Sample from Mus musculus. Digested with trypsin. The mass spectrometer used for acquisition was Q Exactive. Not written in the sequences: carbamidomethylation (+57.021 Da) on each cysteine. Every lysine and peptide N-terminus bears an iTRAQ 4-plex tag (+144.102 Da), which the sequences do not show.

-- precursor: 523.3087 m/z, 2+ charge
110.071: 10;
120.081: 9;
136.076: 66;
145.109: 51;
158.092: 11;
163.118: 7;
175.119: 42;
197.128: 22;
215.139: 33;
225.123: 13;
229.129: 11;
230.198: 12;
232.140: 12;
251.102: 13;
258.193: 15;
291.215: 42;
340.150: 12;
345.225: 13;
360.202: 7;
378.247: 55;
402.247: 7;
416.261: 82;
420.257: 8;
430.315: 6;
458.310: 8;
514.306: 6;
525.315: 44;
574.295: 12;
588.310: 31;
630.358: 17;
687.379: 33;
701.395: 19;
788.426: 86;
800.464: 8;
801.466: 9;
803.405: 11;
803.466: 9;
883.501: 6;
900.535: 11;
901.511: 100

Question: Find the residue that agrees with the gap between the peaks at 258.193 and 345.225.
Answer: Gap: 87.032 | Match: serine (S) | Residue mass: 87.032

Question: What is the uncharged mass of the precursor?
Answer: Computed: 1044.603 Da. Method: (m/z − 1.00728) × 2.

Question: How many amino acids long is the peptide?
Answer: The peptide has 9 residues.

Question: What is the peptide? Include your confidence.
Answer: LSIGDGIAR (99%)

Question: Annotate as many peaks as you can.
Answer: 145.109 [cleaved tag], 158.092 [y(1)-NH3], 175.119 [y(1)], 229.129 [y(2)-NH3], 230.198 [a(1)], 258.193 [b(1)], 345.225 [b(2)], 416.261 [y(4)], 430.315 [a(3)], 458.310 [b(3)], 514.306 [precursor-H2O^2+], 588.310 [y(6)], 630.358 [b(5)], 687.379 [b(6)], 701.395 [y(7)], 788.426 [y(8)], 800.464 [b(7)]

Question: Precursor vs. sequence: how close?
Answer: Error -2.0 ppm vs. calculated m/z 523.3097.